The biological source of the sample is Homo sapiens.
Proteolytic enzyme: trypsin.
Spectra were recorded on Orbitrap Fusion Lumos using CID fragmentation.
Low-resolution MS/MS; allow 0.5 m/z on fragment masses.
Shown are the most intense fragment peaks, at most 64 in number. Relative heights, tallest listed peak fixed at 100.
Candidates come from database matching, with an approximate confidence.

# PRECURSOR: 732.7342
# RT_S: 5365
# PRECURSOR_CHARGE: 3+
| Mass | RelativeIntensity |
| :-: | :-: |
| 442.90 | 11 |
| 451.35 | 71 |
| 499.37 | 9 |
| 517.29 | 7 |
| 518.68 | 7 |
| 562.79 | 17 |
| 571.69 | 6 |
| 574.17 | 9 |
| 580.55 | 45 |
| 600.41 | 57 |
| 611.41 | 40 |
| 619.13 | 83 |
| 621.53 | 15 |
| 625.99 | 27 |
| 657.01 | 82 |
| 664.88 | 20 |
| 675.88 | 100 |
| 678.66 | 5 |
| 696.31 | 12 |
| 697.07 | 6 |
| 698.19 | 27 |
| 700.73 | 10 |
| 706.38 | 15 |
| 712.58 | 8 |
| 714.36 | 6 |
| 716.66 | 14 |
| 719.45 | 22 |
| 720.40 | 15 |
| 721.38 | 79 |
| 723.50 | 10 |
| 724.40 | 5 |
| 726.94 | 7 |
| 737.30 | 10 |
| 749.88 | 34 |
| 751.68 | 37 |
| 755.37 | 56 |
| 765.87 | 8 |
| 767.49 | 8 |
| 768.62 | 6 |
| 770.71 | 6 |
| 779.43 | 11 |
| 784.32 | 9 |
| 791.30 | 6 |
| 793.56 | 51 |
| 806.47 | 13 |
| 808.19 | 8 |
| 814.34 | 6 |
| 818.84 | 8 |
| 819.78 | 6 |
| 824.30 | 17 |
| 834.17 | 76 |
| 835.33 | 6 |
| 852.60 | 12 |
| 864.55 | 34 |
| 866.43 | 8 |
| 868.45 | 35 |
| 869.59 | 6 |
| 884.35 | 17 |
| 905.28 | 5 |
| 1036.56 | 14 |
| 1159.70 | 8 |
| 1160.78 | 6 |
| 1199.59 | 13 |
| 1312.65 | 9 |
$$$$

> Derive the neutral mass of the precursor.
Multiplying (m/z − 1.00728) by 3 gives a neutral mass of 2195.181 Da.

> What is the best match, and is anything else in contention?
[TMTpro]-LVSYTPAYLEGSC[Carbamidomethyl]K[TMTpro]
Certainty: 99%

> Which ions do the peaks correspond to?
y5^2+ (442.90), y1 (451.35), b2-18 or y6^2+ (499.37), b2 (517.29), b7^2+ (518.68), y7^2+ (580.55), b8^2+ (600.41), y2 (611.41), b9^2+ (657.01), y9^2+ (664.88), y3 (698.19), y10-18^2+ (706.38), b10-18^2+ (712.58), b10^2+ (721.38), p-18^3+ (726.94), y4-18 (737.30), b11^2+ (749.88), y4 (755.37), b4 (767.49), b12^2+ (793.56), b13-18^2+ (864.55), y5-18 (866.43), b5 (868.45), b5 isotope (869.59), y5 (884.35), b7 (1036.56), b8 (1199.59), b9 (1312.65)

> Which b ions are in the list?
b2, b4, b5, b7, b8, b9, b10, b11 and b12.

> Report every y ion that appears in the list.
y1, y2, y3, y4, y5, y7 and y9.

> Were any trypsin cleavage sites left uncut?
No missed cleavages.

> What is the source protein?
F-box only protein 5 (FBXO5, Q9UKT4), residues 71 to 84.